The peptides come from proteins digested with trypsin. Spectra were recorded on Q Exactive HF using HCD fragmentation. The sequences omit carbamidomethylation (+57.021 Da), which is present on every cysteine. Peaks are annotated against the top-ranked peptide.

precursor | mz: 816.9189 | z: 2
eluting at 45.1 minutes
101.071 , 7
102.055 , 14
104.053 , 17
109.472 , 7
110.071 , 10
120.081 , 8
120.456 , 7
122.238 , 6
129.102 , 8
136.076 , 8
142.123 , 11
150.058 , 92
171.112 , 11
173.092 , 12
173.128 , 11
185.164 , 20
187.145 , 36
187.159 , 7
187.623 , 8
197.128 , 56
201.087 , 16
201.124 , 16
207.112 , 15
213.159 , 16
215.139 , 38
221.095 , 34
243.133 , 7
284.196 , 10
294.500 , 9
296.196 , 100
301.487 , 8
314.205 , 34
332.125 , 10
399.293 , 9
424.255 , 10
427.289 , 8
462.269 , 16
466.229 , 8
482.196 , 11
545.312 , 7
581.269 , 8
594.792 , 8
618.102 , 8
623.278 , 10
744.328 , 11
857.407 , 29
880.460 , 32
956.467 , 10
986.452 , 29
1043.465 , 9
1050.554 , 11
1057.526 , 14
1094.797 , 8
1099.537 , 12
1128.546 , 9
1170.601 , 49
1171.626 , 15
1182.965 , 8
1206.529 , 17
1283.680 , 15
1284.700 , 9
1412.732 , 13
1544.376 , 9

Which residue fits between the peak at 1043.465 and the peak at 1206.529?
With a residue mass of 163.063, tyrosine (Y) matches the gap of 163.064.

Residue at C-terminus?
It is methionine (M).

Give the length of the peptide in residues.
Number of residues: 14.

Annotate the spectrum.
101.07: imm. Q
102.06: imm. E
104.05: imm. M
110.07: imm. H
136.08: imm. Y
150.06: y1
173.09: internal EA-CO
173.13: internal TV-CO
185.16: internal VI-CO
187.15: a2
197.13: b2-H2O
201.09: internal EA
201.12: internal TV
213.16: internal VI
215.14: b2
221.10: y2
243.13: internal IE
296.20: b3-H2O
314.21: b3
332.13: y3-H2O
399.29: a4
427.29: b4
482.20: internal THDQ
1043.47: y9
1170.60: b10
1206.53: y10
1283.68: b11
1412.73: b12

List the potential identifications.
ITVIYVTHDQIEAM - 0.99

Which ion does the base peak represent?
m/z 296.196 = b3-H2O; the first 3 residues (ITV), charge 1+ after loss of water.

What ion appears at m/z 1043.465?
m/z 1043.465 is due to y9, that is, the last 9 residues (VTHDQIEAM), charge 1+.